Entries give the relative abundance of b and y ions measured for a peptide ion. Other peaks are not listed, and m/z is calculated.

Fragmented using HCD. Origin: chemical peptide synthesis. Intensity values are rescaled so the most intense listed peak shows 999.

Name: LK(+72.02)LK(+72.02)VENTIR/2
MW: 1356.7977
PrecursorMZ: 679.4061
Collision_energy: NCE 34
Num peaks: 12
175.119 247 y1
288.203 64 y2
314.207 453 b2
427.292 140 b3
466.264 19 y7++
503.294 118 y4
622.864 34 y9++
632.336 217 y5
731.405 335 y6
931.521 472 y7
1044.605 999 y8
1244.721 42 y9

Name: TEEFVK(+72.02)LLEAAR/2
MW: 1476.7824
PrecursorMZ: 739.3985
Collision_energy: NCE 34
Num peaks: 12
175.119 560 y1
231.098 605 b2
317.193 123 y3
360.140 297 b3
446.236 190 y4
507.209 100 b4
559.320 315 y5
672.404 452 y6
872.520 999 y7
971.588 608 y8
1118.657 471 y9
1247.699 369 y10

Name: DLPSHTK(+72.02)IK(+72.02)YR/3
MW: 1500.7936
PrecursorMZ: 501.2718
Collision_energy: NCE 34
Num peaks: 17
175.119 260 y1
229.118 208 b2
269.653 22 y3++
326.195 12 y4++
338.182 230 y2
426.253 22 y5++
476.777 19 y6++
538.298 468 y3
545.306 554 y7++
588.822 284 y8++
637.349 660 y9++
651.382 407 y4
851.499 539 y5
952.546 999 y6
964.510 11 b8
1089.605 145 y7
1176.637 127 y8

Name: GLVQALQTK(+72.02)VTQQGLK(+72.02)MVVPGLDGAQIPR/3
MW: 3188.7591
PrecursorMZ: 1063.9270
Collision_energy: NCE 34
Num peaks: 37
171.113 20 b2
175.119 29 y1
270.181 41 b3
272.172 104 y2
385.256 25 y3
398.240 22 b4
469.277 55 b5
512.283 96 y10++
513.314 9 y4
561.817 7 y11++
582.361 63 b6
584.352 14 y5
641.373 296 y6
710.420 18 b7
756.400 74 y7
762.923 16 b14++
811.467 32 b8
869.484 27 y8
919.523 11 b16++
926.505 84 y9
1011.583 39 b9
1023.558 999 y10
1034.577 9 b18++
1110.652 57 b10
1122.627 252 y11
1211.699 15 b11
1221.695 129 y12
1240.681 17 y22++
1303.715 8 b24++
1304.710 8 y23++
1339.758 7 b12
1352.735 135 y13
1467.817 17 b13
1524.838 14 b14
1552.852 44 y14
1637.922 26 b15
1722.957 15 y16

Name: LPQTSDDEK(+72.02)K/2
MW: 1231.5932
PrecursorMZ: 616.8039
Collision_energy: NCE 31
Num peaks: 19
147.113 546 y1
211.144 122 b2
339.203 127 b3
347.229 184 y2
397.182 27 y6++
440.250 15 b4
476.271 107 y3
511.735 16 y8++
527.282 53 b5
560.262 999 y9++
591.298 146 y4
642.309 17 b6
706.325 52 y5
793.357 159 y6
886.379 24 b8
894.405 419 y7
1022.464 375 y8
1086.495 32 b9
1119.516 51 y9

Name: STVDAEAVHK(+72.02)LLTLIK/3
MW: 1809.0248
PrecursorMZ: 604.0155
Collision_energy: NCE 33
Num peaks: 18
147.113 813 y1
187.144 271 y3++
189.087 866 b2
260.197 692 y2
373.281 123 y3
474.329 207 y4
519.340 386 y8++
568.874 169 y9++
587.413 130 y5
668.914 182 y11++
700.497 220 y6
704.432 450 y12++
761.946 999 y13++
811.480 579 y14++
900.613 227 y7
1037.672 547 y8
1136.740 184 y9
1207.777 141 y10

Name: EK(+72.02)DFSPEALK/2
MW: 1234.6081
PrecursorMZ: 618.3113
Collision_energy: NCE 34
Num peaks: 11
147.113 258 y1
260.197 154 y2
330.166 107 b2
331.234 233 y3
445.193 49 b3
460.277 41 y4
553.790 45 y9++
557.329 770 y5
644.361 491 y6
791.430 362 y7
906.457 999 y8

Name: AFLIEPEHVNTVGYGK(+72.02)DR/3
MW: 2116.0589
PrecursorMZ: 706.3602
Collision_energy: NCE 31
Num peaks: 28
175.119 376 y1
219.113 999 b2
290.146 64 y2
332.197 367 b3
469.243 27 b8++
484.246 27 y8++
547.283 240 y4
574.324 20 b5
626.322 34 b11++
659.331 210 y11++
675.856 37 b12++
704.367 24 b13++
710.347 146 y5
723.852 15 y12++
767.368 619 y6
772.379 755 y13++
836.900 114 y14++
866.437 82 y7
893.442 250 y15++
949.984 205 y16++
967.484 213 y8
1023.518 15 y17++
1036.546 12 b9
1081.527 480 y9
1180.596 222 y10
1317.655 27 y11
1407.727 7 b13
1543.750 52 y13

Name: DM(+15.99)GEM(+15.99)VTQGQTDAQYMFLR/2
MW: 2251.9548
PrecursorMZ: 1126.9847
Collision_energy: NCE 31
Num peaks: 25
175.119 937 y1
263.070 246 b2
288.203 318 y2
320.091 165 b3
435.271 316 y3
449.134 345 b4
566.312 434 y4
596.169 165 b5
695.237 290 b6
729.346 51 y12++
729.375 442 y5
779.870 74 y13++
857.434 152 y6
902.921 35 y15++
924.344 148 b8
928.471 763 y7
981.365 115 b9
995.953 149 y17++
1043.498 77 y8
1144.546 451 y9
1272.604 176 y10
1329.626 734 y11
1457.684 172 y12
1558.732 999 y13
1657.800 117 y14

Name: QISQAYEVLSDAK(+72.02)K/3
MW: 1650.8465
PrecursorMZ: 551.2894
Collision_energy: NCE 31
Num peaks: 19
147.113 644 y1
242.150 135 b2
267.150 28 y4++
310.666 23 y5++
329.182 86 b3
347.229 323 y2
418.266 272 y3
457.241 61 b4
481.264 39 y8++
528.278 213 b5
533.293 700 y4
620.325 999 y5
691.341 10 b6
733.409 636 y6
820.384 209 b7
832.477 173 y7
961.520 118 y8
1195.620 48 y10
1410.711 5 y12

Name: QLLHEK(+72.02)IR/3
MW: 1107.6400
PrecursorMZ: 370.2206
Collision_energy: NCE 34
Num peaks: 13
175.119 403 y1
242.150 8 b2
244.663 4 y3++
288.203 224 y2
377.714 766 y5++
411.229 5 b6++
434.256 69 y6++
488.319 445 y3
490.798 5 y7++
617.362 999 y4
621.336 29 b5
754.421 239 y5
867.505 21 y6